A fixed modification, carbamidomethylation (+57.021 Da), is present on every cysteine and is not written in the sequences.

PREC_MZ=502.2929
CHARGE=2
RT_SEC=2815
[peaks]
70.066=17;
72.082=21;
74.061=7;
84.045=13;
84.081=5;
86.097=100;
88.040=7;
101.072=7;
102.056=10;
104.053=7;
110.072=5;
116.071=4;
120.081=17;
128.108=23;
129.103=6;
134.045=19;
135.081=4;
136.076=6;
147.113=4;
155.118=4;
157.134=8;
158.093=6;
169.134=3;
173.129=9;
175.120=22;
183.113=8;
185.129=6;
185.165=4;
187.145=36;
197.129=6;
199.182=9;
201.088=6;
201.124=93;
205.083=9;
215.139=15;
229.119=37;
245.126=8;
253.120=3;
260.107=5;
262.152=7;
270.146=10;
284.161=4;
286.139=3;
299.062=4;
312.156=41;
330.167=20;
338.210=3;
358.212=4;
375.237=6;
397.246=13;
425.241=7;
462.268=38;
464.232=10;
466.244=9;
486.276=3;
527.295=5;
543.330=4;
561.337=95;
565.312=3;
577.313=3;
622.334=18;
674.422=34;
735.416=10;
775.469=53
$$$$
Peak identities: 175.120 = y1 +R | 262.152 = y2 +S | 375.237 = y3 +L | 462.268 = y4 +S | 561.337 = y5 +V | 674.422 = y6 +I | 775.469 = y7 +T | 229.119 = b2 +DL | 330.167 = b3 +T | 158.093 = y1-NH3 | 245.126 = y2-NH3 | 358.212 = y3-NH3 | 543.330 = y5-H2O | 312.156 = b3-H2O | 425.241 = b4-H2O | 88.040 = a1 | 201.124 = a2 | 187.145 = internal LT-CO | 197.129 = internal LT-H2O | 215.139 = internal LT | 72.082 = imm V | 74.061 = imm T | 86.097 = imm L/I
Best hit: DLTIVSLSR, probability 99%
PTMs: none
Chemical formula: C43H78N12O15
Error: +0.3 ppm
Intensity explained: 67%
Order taken from the database: D1-L2

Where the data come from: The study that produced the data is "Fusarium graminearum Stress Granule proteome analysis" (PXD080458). The material is from Fusarium graminearum. Peptides were generated by digestion with trypsin. For these measurements the instrument was Q Exactive.